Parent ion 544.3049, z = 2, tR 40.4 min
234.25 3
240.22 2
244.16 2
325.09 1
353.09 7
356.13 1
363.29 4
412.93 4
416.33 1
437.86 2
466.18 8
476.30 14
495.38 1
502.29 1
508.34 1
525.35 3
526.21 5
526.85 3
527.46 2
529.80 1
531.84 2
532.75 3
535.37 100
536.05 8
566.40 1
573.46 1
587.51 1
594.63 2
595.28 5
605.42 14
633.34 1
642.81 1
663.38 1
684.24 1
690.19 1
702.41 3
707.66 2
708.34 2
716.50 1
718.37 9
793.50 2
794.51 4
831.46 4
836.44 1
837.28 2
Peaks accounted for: 234.25 y2 | 363.29 y3 | 476.30 y4 | 605.42 y5 | 718.37 y6 | 831.46 y7 | 595.28 b5-17 | 535.37 precursor-18^2
Ranking:
1) QQILELESK, high
PTMs: none
Calculated monoisotopic mass: 1086.5921 Da
Precursor error: +2.9 ppm
Matched intensity: 64%
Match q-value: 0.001
Residues whose order the peaks leave open: S8-K9

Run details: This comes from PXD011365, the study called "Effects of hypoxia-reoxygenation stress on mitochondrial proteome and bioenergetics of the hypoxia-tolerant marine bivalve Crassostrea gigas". Biological source: Magallana gigas. Sample conditions: material: gill mitochondria. The proteins underwent trypsin digestion. Fragmentation by CID. Fragment m/z values are accurate only to about 0.5.